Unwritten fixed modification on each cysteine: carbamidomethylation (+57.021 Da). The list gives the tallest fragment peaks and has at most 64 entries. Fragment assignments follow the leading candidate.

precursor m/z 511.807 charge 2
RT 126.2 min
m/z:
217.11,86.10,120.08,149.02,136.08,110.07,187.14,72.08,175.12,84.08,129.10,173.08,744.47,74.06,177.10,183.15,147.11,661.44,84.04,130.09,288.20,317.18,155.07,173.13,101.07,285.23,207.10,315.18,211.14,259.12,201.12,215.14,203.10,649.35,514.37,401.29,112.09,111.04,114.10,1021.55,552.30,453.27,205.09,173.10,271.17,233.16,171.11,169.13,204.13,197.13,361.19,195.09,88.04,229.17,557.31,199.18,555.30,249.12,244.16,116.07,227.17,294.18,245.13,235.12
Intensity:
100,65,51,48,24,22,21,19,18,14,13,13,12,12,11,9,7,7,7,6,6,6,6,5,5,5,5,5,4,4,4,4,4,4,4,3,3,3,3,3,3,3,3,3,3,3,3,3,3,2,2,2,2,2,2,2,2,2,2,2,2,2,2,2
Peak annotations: 74.06 (a1), 86.10 (immonium L/I), 112.09 (immonium R-NH3), 120.08 (immonium F), 175.12 (y1), 187.14 (a2), 197.13 (b2-H2O), 215.14 (b2), 271.17 (y2-NH3), 288.20 (y2), 401.29 (y3), 514.37 (y4), 661.44 (y5), 744.47 (y6-CH4SO)
Candidate peptides:
  TLM(+15.99)FIILR: almost certain
Mods: oxidation on M3 | Theoretical neutral mass: 1021.5994 Da | Intensity explained: 34% | Bond coverage: 6 of 7 | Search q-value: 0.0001 | Protein match: Asparagine--tRNA ligase, cytoplasmic (G4LWW1) | Species: Schistosoma mansoni

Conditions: Organism(s): Schistosoma mansoni. Experimental condition: material: male head; time: adult, 45 days after mouse infection; sex: male. Proteolytic enzyme: trypsin.